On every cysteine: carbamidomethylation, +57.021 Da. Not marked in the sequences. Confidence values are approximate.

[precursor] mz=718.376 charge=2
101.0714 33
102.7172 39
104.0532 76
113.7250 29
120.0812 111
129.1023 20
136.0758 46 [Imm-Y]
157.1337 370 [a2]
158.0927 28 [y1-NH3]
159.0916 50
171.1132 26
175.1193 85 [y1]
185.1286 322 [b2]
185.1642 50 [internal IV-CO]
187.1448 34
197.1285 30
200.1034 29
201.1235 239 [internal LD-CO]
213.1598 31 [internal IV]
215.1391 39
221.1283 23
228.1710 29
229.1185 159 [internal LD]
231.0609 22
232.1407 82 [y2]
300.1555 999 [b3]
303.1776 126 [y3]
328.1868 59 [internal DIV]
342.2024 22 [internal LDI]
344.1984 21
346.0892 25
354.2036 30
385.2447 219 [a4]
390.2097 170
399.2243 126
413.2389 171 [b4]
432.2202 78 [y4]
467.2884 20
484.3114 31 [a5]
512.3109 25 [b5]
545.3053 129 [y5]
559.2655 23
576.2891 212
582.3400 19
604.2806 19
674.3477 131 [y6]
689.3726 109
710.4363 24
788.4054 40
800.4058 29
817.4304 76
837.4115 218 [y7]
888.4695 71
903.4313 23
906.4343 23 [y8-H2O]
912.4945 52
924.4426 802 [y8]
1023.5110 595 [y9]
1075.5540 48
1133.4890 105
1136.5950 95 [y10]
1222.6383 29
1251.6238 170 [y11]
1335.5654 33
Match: ALDIVSYELEAGR
Est. probability: 99%
Explained intensity: 74%; Protein: Uncharacterized protein (LtaPh_2710600, A0A640KKI3); Position in protein: 801-813; Protein's organism: Leishmania tarentolae; Precursor neutral mass: 1434.737 Da; Stretches of unproven order: A1-L2
Probably co-isolated: FGRENLADDDMAQLWGTGR (3+), giving 390.2097 y4, 576.2891 y5, 604.2806 b5, 689.3726 y6, 788.4054 b7, 817.4304 y7, 888.4695 y8, 903.4313 b8, 1133.4890 b10, 1335.5654 b12

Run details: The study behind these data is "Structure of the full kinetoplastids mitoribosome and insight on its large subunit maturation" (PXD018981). Species in the dataset: Leishmania tarentolae and Trypanosoma cruzi cruzi. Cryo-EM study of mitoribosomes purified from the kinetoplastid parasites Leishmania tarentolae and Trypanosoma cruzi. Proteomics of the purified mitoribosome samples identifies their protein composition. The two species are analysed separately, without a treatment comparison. Enzyme: trypsin. Note that the data were acquired on Q Exactive with HCD fragmentation.